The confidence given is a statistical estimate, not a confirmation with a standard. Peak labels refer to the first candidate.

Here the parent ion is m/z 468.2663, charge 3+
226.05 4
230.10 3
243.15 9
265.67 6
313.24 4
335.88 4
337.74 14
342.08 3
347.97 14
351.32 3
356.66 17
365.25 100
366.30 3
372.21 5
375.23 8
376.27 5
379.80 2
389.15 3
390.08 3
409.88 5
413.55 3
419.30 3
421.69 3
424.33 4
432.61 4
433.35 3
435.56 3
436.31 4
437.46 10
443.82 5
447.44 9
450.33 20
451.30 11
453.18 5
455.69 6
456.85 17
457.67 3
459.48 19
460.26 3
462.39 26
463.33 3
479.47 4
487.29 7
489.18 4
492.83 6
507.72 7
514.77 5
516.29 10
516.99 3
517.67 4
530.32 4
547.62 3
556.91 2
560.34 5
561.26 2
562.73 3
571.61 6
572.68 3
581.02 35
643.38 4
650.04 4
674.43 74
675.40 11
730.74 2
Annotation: y6 (674.43) | y6 2+ (337.74) | y7 2+ +K[TMT6plex] (516.29) | y8 2+ +E (581.02) | b2 +NQ (243.15) | b4 2+ +EK[TMT6plex] (365.25) | parent-H2O 3+ (462.39) | y6 isotope (675.40)
Assignment: NQEK[TMT6plex]PSTLTR (prob. 0.98)
PTMs: a TMT 6/10/11-plex tag on K4
Theoretical neutral mass: 1401.7779 Da
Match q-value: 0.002
Source protein: Ceramide synthase 6 (CERS6, Q6ZMG9)
Species: Homo sapiens
Observed mass: 1401.777 Da
Stretches of unproven order: N1-Q2, P5-R10

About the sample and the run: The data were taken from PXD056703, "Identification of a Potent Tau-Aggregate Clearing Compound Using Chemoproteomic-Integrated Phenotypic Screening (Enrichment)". Taxon: Homo sapiens. For digestion, trypsin was used. The mass spectrometer used was Orbitrap Fusion Lumos, with CID as the fragmentation method. Fragments were measured at unit resolution, so match them within 0.5 m/z.